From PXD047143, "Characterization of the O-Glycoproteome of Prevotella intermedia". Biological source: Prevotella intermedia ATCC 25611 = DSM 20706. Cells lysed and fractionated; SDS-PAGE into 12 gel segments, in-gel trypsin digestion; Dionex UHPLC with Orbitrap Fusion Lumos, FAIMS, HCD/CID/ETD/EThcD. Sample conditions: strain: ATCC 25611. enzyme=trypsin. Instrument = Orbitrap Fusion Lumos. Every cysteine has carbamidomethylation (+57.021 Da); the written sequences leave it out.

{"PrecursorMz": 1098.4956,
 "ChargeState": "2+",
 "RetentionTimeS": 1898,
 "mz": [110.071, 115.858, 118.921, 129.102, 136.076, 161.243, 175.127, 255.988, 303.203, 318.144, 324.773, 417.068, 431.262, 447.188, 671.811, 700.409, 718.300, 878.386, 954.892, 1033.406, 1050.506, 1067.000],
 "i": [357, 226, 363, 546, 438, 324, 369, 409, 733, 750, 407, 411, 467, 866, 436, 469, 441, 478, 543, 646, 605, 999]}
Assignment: [Delta:H(2)C(2)]-AGYEYGDHNLSHFTM[Oxidation]GAGVK (speculative, 35%)
Identified fragments: y3 303.203 | y5 431.262 | y10 1050.506 | b3 318.144 | b4 447.188 | b9 1033.406 | y1-H2O 129.102 | imm H 110.071 | imm Y 136.076